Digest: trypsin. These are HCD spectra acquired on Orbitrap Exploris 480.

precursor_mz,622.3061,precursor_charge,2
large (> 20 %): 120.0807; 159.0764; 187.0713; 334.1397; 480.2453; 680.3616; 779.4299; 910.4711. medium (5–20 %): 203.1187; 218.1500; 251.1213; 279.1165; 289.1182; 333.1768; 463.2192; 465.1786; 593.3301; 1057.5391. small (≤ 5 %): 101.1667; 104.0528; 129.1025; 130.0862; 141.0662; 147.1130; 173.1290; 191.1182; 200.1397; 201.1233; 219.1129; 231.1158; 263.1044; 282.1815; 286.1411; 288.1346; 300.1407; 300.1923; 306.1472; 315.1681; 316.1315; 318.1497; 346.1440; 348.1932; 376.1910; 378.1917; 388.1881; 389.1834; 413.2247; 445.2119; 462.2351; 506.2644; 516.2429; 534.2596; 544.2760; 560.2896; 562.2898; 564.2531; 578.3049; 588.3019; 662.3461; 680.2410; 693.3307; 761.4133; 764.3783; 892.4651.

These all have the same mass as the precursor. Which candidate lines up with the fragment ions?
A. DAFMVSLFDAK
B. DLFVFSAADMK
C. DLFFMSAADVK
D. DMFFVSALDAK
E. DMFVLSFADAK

Chosen: A (DAFMVSLFDAK). Matched fragment ions of the b and y series: 13 for A, 2 for B, 2 for C, 3 for D and 4 for E.

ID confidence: very high
Explained peaks:
  104.0528 imm(M)
  120.0807 imm(F)
  129.1025 y1-H2O
  130.0862 y1-NH3
  147.1130 y1
  159.0764 a2
  187.0713 b2
  191.1182 internal-AF-CO
  200.1397 y2-H2O
  201.1233 y2-NH3
  218.1500 y2
  219.1129 internal-AF
  231.1158 internal-MV
  251.1213 internal-FM-CO
  263.1044 internal-FD
  279.1165 internal-FM
  282.1815 internal-VSL-H2O
  300.1923 internal-VSL
  306.1472 a3
  315.1681 y3-H2O
  316.1315 b3-H2O
  318.1497 internal-MVS
  333.1768 y3
  334.1397 b3
  348.1932 internal-SLF
  462.2351 y4-H2O
  463.2192 y4-NH3
  465.1786 b4
  480.2453 y4
  564.2531 b5
  593.3301 y5
  662.3461 y6-H2O
  680.3616 y6
  761.4133 y7-H2O
  779.4299 y7
  892.4651 y8-H2O
  910.4711 y8
  1057.5391 y9